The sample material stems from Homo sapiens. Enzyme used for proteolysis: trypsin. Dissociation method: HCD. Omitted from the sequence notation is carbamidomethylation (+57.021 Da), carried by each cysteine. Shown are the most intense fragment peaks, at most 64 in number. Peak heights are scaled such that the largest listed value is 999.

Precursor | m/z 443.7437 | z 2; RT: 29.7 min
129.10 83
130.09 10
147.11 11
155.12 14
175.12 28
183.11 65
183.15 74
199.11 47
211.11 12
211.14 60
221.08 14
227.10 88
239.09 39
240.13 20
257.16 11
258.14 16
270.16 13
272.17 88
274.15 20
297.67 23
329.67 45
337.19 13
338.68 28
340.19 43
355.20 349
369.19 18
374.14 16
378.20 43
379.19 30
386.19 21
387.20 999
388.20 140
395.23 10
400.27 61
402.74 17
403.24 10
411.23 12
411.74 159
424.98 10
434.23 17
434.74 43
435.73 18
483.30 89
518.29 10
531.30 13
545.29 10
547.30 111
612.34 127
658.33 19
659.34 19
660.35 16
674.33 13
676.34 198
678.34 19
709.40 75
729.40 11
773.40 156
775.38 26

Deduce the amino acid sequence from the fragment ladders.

Neutral precursor mass: 885.473 Da, from m/z 443.7437 at charge 2+.

y series, reading in from the C-terminus, initial value water plus a proton (19.018):
y1 175.12: +156.10 = R
y2 272.17: +97.05 = P
y3 400.27: +128.10 = K
y4 547.30: +147.03 = M(+15.99)
y5 676.34: +129.04 = E
y6 773.40: +97.06 = P
Delta mass, final y ion to intact peptide (MH+): 113.08 = L/I

Here is the b series, read from the N-terminus and starting from a proton (1.007):
b2 211.14: +210.13 = perhaps L/I + P (order unknown)
b3 340.19: +129.05 = E

Answer: the peptide is LPEM[+15.9949]KPR, with calculated mass 885.474 Da. The steps do not tell L from I, so the letters chosen there are not shown by the ladders.

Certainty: 99%
Fragment matches: 175.12 -> y(1), 272.17 -> y(2), 400.27 -> y(3), 547.30 -> y(4), 274.15 -> y(4)²⁺, 676.34 -> y(5), 338.68 -> y(5)²⁺, 773.40 -> y(6), 387.20 -> y(6)²⁺, 211.14 -> b(2), 340.19 -> b(3), 483.30 -> y(4)-CH4SO, 612.34 -> y(5)-CH4SO, 658.33 -> y(5)-H2O, 329.67 -> y(5)-H2O²⁺, 709.40 -> y(6)-CH4SO, 355.20 -> y(6)-CH4SO²⁺, 378.20 -> y(6)-H2O²⁺, 183.15 -> a(2), 411.74 -> precursor-CH4SO²⁺, 434.74 -> precursor-H2O²⁺, 199.11 -> internal-PE-CO, 227.10 -> internal-PE, 374.14 -> internal-PEM[+15.9949]